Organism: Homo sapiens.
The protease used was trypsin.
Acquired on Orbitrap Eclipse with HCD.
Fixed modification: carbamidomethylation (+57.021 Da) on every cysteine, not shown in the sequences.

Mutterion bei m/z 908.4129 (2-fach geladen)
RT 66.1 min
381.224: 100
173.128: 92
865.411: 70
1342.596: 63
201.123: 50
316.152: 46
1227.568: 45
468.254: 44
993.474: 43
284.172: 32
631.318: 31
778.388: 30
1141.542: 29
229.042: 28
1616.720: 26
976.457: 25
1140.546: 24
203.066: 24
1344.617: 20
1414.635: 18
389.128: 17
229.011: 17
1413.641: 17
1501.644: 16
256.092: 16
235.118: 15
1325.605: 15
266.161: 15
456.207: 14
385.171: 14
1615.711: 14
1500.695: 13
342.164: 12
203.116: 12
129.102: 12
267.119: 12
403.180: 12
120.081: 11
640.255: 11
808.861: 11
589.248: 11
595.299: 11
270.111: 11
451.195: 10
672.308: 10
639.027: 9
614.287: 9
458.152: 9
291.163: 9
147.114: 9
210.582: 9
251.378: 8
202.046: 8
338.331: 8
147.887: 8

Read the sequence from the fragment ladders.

In neutral form, the 2+ precursor at m/z 908.4129 has a mass of 1814.811 Da.

The y ladder begins at 19.018 (water plus a proton) and is read from the C-terminus:
y1 147.114: +128.096 = K
y2 284.172: +137.058 = H
y3 381.224: +97.052 = P
y4 468.254: +87.030 = S
y5 631.318: +163.064 = Y
y6 778.388: +147.070 = F
y7 865.411: +87.023 = S
y8 993.474: +128.063 = Q
y9 1140.546: +147.072 = F
y10 1227.568: +87.022 = S
y11 1342.596: +115.028 = D
y12 1413.641: +71.045 = A
y14 1615.711: +202.070 = tentatively A + M, or D + S, order unknown
The whole peptide (MH+) lies 200.11 above the last y ion, matching tentatively L/I + S, or T + V, order unknown

b series, read from the N-terminus, beginning at a proton (1.007):
b2 201.123: +200.116 = tentatively L/I + S, or T + V, order unknown
b3 316.152: +115.029 = D
b4 403.180: +87.028 = S
b? 589.248: +186.068 = tentatively W, or A + D, or E + G, order unknown

Partial sequence: (200.116 Da)DSADSFQSFYSPHK.

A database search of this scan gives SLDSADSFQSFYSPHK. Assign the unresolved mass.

SL weighs 200.116, for the gap of 200.116.
Whole peptide: calculated 1814.811 Da, measured 1814.811.

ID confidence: 0.99
Matched peaks: imm. F 120.081 | y1-H2O 129.102 | y1 147.114 | a2 173.128 | b2 201.123 | int DS 203.066 | int PH 235.118 | y2-H2O 266.161 | y2 284.172 | b3 316.152 | y3 381.224 | b4-H2O 385.171 | int DSAD 389.128 | b4 403.180 | b5-H2O 456.207 | y4 468.254 | b6 589.248 | y10++ 614.287 | y5 631.318 | y6 778.388 | y7 865.411 | y8-NH3 976.457 | y8 993.474 | y9 1140.546 | y9 isotope 1141.542 | y10 1227.568 | y11-NH3 1325.605 | y11 1342.596 | y12 1413.641 | y12 isotope 1414.635 | y13 1500.695 | y14 1615.711 | y14 isotope 1616.720